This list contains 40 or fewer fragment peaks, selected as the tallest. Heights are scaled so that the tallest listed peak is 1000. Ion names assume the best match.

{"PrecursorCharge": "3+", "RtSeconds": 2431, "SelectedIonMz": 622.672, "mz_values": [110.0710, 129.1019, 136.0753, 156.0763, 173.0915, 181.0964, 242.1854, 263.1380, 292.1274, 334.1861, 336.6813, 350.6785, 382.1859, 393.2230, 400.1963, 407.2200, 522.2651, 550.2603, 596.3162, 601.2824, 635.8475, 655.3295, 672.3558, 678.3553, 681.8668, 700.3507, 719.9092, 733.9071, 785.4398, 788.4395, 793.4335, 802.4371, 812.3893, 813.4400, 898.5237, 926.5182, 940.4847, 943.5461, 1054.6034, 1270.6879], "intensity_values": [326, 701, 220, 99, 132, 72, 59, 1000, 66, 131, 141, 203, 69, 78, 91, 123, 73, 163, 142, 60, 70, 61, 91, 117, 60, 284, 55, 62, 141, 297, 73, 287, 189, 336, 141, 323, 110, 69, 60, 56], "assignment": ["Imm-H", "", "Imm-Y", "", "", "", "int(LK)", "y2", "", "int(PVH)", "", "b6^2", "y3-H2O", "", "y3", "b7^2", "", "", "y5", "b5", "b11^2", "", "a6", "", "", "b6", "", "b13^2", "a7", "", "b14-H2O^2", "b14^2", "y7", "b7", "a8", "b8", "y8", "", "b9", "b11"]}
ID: GSHRYVILKSEPVHPF (almost certain)
Chemical formula: C87H132N24O22
Bonds covered: 8 of 15
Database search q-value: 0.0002
Source protein: Prolow-density lipoprotein receptor-related protein 1 (LRP1, Q07954)
Order not fixed by the main ion series: G1-Y5, S10-E11, P12-V13, P15-F16

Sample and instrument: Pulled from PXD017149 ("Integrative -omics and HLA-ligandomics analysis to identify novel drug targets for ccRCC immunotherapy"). Sample: Homo sapiens. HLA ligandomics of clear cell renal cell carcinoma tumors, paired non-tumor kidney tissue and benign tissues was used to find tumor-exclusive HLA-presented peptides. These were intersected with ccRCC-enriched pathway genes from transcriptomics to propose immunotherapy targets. Recorded for this sample: material: tumor tissue; clinical group: clear cell renal cell carcinoma; extract: HLA class II peptides (Tü39 and L243 immunoprecipitation). Undigested sample; no protease applied. The measurements used LTQ Orbitrap as the mass spectrometer and HCD for fragmentation.